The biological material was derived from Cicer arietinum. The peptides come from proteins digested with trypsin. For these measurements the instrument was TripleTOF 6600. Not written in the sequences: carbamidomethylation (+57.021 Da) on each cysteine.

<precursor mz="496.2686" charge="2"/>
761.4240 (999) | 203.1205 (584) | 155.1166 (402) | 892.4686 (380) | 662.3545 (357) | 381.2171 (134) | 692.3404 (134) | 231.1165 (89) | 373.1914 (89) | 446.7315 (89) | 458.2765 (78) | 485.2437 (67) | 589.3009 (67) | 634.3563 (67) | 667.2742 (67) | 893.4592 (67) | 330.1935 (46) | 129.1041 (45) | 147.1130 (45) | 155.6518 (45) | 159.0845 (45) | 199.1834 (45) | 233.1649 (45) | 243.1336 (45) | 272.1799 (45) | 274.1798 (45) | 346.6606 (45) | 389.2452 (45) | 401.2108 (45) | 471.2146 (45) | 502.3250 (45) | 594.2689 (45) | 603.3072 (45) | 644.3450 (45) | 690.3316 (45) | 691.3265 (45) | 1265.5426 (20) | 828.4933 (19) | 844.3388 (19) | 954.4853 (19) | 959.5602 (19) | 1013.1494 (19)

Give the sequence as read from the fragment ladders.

The precursor has m/z 496.2686 and charge 2+, which gives a neutral mass of 990.523 Da.

y ions, from the C-terminus, starting at water plus a proton (19.018):
y1 147.1130: +128.0952 = K
y3 389.2452: +242.1322 = a gap (could be E + L/I, or K + N, in either order)
y4 502.3250: +113.0798 = L/I
y5 662.3545: +160.0295 = C(+57.02)
y6 761.4240: +99.0695 = V
y7 892.4686: +131.0446 = M
MH+ - last y ion: 99.06 = V

Beginning at a proton (1.007), read the b ions from the N-terminus:
b2 231.1165: +230.1092 = a gap (could be E + T, or M + V, in either order)
b ion 603.3072: +372.1907 = residues not identified by this step
What is left from the last b ion to MH+ less water: 370.21 = residues not identified by this step

Together the steps give VMVCL<242.1322>K, with each open stretch written as its mass. L stands for leucine or isoleucine, which have the same mass.

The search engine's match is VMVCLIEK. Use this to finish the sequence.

- IE: calculated 242.127, observed 242.1322
The whole peptide comes to 990.524 Da, against 990.523 measured.

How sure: 0.99
Fragment ions:
- 129.10: y1-H2O
- 147.11: y1
- 203.12: a2
- 231.12: b2
- 243.13: internal-IE
- 373.19: internal-VCL
- 381.22: y6^2
- 389.25: y3
- 446.73: y7^2
- 502.33: y4
- 603.31: b5
- 644.35: y5-H2O
- 662.35: y5
- 761.42: y6
- 892.47: y7